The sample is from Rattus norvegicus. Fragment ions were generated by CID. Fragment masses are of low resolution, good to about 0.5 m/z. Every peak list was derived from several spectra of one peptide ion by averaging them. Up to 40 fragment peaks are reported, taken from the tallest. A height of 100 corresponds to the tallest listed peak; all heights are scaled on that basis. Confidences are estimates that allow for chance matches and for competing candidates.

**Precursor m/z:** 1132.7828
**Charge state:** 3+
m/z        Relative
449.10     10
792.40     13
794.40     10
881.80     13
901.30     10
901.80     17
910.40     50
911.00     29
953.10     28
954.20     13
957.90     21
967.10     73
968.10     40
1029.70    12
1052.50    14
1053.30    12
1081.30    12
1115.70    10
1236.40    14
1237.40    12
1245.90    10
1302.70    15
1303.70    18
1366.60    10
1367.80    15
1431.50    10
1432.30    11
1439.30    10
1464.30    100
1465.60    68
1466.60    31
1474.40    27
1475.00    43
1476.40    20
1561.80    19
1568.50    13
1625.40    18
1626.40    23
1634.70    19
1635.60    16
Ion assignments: 792.40 y6 | 1236.40 y10 | 1464.30 y12 +PM | 1634.70 y14 +GL | 1366.60 y23^2+ | 1431.50 y24^2+ +E | 1475.00 y25^2+ +S | 449.10 b4 | 794.40 b7 +SEE | 1052.50 b9 +EE | 1439.30 b12 +EEE | 1568.50 b13 +E | 881.80 b15^2+ +GH | 910.40 b16^2+ +G | 967.10 b17^2+ +L | 1081.30 b19^2+ +PM | 1245.90 b22^2+ +SLE | 1367.80 b24^2+ +DE | 1432.30 b25^2+ +E | 1465.60 y25-H2O^2+ | 901.30 b16-H2O^2+ | 957.90 b17-H2O^2+ | 1115.70 b20-H2O^2+ | 1625.40 b14 or b28^2+ | 1635.60 y14 isotope
Likeliest peptide: Q(-17.03)EAHSEEEEEEEEGHGLPMSLEDEEEEEK (almost certain)
PTMs: cyclisation to pyroglutamate on Q1
Chemical formula: C137H202N34O65S
Theoretical neutral mass: 3395.3267 Da
Stretches of unproven order: Q1-H4, G14-H15, P18-M19, S20-E22, E26-K29